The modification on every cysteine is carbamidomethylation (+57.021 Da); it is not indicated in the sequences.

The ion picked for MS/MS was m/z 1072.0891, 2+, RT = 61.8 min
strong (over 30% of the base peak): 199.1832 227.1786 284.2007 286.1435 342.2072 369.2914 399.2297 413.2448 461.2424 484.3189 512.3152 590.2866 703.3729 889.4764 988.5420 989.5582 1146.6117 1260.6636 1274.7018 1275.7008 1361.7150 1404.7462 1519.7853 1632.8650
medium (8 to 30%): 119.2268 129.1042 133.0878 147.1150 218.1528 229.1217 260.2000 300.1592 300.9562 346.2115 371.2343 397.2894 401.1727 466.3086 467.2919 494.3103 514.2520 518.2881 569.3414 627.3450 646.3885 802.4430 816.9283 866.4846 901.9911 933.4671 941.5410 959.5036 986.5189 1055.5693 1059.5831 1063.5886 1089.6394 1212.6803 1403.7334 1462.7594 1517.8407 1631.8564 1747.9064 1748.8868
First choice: LLDAVDLEGEVTELKEELK (confident, 99%)
PTMs: none
Molecular formula: C94H159N21O35
Theoretical neutral mass: 2142.1307 Da
Intensity explained: 45%
Backbone bonds with an ion: 12 of 18
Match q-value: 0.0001
From protein: DNA-directed RNA polymerase subunit beta' (rpoC, P77839)
Location: 178-196
Observed mass: 2142.164 Da
Residues whose order the peaks leave open: G9-V11, T12-L14
Ion assignments: 129.1042: y1-18 | 147.1150: y1 | 199.1832: a2 | 227.1786: b2 | 260.2000: y2 | 286.1435: int DAV | 300.1592: int LDA | 342.2072: b3 | 371.2343: y3-18 | 399.2297: int LDAV | 401.1727: int DAVD | 413.2448: b4 | 484.3189: a5 | 494.3103: b5-18 | 512.3152: b5 | 518.2881: y4 | 627.3450: b6 | 646.3885: y5 | 989.5582: y8 | 1063.5886: precursor-17^2 | 1274.7018: y11 | 1275.7008: y11 iso1 | 1403.7334: y12 | 1631.8564: y14
Apparently also in the isolation window: IIGIDLGTTNSAVSVLEGGEAK (2+, m/z 1072.59): 218.1528: y2 | 284.2007: b3 | 397.2894: b4 | 461.2424: y5 | 590.2866: y6 | 703.3729: y7 | 802.4430: y8 | 889.4764: y9 | 988.5420: y10 | 1059.5831: y11 | 1146.6117: y12 | 1260.6636: y13 | 1361.7150: y14 | 1462.7594: y15 | 1519.7853: y16 | 1632.8650: y17 | 1747.9064: y18

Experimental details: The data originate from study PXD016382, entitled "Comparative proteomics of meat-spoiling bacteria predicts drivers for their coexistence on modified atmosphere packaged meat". The sample: material: bacterial cells; medium: meat simulation medium; time: exponential growth phase. Proteolysis was carried out with trypsin. Measured on Q Exactive HF-X (HCD).